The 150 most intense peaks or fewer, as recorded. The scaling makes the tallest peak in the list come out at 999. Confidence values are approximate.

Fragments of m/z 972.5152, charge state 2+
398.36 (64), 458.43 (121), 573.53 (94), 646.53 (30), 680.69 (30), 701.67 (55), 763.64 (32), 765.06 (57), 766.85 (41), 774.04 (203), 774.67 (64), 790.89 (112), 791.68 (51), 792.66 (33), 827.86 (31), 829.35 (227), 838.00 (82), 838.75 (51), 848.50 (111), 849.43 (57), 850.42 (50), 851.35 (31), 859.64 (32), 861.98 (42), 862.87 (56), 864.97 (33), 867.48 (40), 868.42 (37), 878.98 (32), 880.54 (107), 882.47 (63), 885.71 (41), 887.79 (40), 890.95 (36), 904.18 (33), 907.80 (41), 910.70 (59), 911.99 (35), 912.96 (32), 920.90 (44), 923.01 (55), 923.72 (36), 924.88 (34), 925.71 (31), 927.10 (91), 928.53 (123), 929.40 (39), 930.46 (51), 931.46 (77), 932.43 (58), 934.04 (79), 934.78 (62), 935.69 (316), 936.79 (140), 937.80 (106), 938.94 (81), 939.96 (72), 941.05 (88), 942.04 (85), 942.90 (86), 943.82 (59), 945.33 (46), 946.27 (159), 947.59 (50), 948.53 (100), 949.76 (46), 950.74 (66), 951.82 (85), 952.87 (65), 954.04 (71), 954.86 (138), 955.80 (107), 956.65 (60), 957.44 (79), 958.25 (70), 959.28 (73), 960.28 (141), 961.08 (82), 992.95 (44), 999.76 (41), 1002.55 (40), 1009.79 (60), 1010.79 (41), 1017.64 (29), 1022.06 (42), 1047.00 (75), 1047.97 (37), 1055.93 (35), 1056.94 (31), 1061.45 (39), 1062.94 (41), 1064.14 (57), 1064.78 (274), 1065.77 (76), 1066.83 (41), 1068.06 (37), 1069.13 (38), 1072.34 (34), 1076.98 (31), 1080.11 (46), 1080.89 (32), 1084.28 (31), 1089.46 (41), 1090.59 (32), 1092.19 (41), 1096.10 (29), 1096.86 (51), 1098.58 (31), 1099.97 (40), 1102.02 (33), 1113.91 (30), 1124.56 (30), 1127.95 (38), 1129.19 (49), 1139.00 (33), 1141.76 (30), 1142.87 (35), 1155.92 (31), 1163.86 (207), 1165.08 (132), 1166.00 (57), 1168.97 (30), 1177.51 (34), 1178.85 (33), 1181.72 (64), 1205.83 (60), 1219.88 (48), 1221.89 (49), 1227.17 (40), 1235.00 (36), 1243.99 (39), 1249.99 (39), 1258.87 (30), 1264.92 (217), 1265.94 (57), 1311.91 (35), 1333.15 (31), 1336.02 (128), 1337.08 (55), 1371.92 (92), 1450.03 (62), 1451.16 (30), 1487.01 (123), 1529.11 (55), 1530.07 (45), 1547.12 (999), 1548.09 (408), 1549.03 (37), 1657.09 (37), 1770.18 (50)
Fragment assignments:
ion	m/z
b4	398.36
y4	458.43
y5	573.53
b7	680.69
y6	701.67
b8-H2O	763.64
y14(2+)	774.04
y15-H2O(2+)	829.35
y15(2+)	838.00
y7	848.50
y7 isotope	849.43
b9	880.54
y8	935.69
y8 isotope	936.79
b10	1009.79
b10 isotope	1010.79
y9	1064.78
y9 isotope	1065.77
b11	1096.86
y10	1163.86
b12	1243.99
y11	1264.92
y11 isotope	1265.94
y12	1336.02
y12 isotope	1337.08
b13	1371.92
y13	1450.03
y13 isotope	1451.16
b14	1487.01
y14	1547.12
y14 isotope	1548.09
b17	1770.18
Possible sequences:
1) IGVQPNATVESFQN(deam)AVLR (prob. 95%)
PTMs: deamidation on N14 | Chemical formula: C85H138N24O28 | Bond coverage: 13 of 17 | Observed mass: 1943.016 Da

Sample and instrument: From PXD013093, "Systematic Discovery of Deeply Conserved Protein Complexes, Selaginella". The sample derives from Selaginella moellendorffii. Recorded for this sample: run type: fraction series; material: green tissue; extract: native protein extract, size exclusion chromatography; fraction: SEC fraction 23. Proteins were cut into peptides with trypsin. Measurements were performed with Orbitrap Fusion Lumos as the instrument. Fragment tolerance: 0.5 m/z.